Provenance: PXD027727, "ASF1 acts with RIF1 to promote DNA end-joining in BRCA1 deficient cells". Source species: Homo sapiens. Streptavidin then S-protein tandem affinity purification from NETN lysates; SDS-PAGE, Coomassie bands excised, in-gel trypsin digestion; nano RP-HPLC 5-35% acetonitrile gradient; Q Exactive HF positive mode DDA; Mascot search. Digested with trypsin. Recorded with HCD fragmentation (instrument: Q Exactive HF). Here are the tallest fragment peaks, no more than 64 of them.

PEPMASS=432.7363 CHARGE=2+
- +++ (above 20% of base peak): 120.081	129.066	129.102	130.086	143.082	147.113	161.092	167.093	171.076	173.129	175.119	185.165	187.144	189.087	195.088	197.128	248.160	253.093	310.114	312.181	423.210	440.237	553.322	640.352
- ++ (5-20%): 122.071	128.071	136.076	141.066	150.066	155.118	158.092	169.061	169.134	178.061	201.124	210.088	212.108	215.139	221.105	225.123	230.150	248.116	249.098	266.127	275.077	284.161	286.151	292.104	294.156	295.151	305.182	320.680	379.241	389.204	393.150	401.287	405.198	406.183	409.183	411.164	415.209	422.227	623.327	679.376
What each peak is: [(175.119, "y(1)"), (312.181, "y(2)"), (440.237, "y(3)"), (553.322, "y(4)"), (640.352, "y(5)"), (320.680, "y(5)++"), (225.123, "b(2)"), (158.092, "y(1)-NH3"), (295.151, "y(2)-NH3"), (422.227, "y(3)-H2O"), (423.210, "y(3)-NH3"), (623.327, "y(5)-NH3"), (197.128, "a(2)"), (284.161, "a(3)")]
Match: [Gln->pyro-Glu]-QISIQHR
Reliability: very strong
Close rivals: nothing close
Modified residues: cyclisation to pyroglutamate on the N-terminus; Molecular formula: C37H61N13O11; Calculated monoisotopic mass: 863.4613 Da; Precursor error: -3.8 ppm; Intensity explained: 33%; Order not shown by the fragments: Q1-I2